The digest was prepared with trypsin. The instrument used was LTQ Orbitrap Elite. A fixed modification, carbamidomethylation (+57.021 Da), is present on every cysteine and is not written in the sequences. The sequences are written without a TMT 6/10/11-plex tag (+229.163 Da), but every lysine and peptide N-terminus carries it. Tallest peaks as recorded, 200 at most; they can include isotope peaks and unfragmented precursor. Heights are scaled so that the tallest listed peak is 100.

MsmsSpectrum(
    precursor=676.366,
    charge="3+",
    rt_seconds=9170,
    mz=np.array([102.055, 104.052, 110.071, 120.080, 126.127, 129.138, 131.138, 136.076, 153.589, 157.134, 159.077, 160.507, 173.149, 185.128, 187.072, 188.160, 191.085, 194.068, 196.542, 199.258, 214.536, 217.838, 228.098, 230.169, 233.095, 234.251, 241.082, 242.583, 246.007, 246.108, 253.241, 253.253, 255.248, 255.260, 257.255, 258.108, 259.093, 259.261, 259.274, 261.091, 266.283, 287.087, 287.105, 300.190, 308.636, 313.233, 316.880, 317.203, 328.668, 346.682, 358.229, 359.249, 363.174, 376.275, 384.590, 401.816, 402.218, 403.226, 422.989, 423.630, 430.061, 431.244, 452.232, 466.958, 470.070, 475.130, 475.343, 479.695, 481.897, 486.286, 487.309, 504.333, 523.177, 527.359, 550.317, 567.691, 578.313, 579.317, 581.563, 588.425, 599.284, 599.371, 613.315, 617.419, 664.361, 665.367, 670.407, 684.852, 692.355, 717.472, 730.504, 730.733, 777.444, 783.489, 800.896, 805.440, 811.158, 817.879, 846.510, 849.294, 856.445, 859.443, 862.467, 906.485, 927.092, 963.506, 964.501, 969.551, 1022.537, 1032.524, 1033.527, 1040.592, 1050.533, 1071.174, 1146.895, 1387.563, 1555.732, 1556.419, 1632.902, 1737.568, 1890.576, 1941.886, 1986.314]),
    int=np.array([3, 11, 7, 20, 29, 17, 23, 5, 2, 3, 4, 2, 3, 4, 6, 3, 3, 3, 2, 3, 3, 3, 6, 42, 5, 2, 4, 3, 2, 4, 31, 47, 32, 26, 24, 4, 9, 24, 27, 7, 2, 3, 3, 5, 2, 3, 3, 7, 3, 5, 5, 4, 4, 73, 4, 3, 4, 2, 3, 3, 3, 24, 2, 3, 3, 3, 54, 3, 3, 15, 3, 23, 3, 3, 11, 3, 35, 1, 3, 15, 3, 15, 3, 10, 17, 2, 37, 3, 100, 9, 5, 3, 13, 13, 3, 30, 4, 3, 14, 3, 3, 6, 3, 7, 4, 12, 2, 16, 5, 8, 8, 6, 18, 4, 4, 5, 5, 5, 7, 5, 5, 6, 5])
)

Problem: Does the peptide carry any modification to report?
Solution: No.

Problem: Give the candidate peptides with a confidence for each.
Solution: SNFNITGSMEELVK - secure, 99%

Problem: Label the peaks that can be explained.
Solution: 102.055 -> immonium E, 104.052 -> immonium M, 120.080 -> immonium F, 126.127 -> reporter ion, 129.138 -> reporter ion, 131.138 -> reporter ion, 159.077 -> internal TG, 228.098 -> internal TGS-H2O, 230.169 -> tag ion, 233.095 -> internal ME-CO, 241.082 -> internal EE-H2O, 246.108 -> internal TGS, 259.093 -> internal EE, 261.091 -> internal ME, 317.203 -> b1, 359.249 -> y1-NH3, 376.275 -> y1, 431.244 -> b2, 475.343 -> y2, 550.317 -> a3, 578.313 -> b3, 579.317 -> b3 isotope, 588.425 -> y3, 664.361 -> a4, 665.367 -> a4 isotope, 692.355 -> b4, 717.472 -> y4, 777.444 -> a5, 805.440 -> b5, 846.510 -> y5, 906.485 -> b6, 963.506 -> b7, 964.501 -> b7 isotope, 1022.537 -> a8, 1032.524 -> b8-H2O, 1033.527 -> b8-H2O isotope, 1050.533 -> b8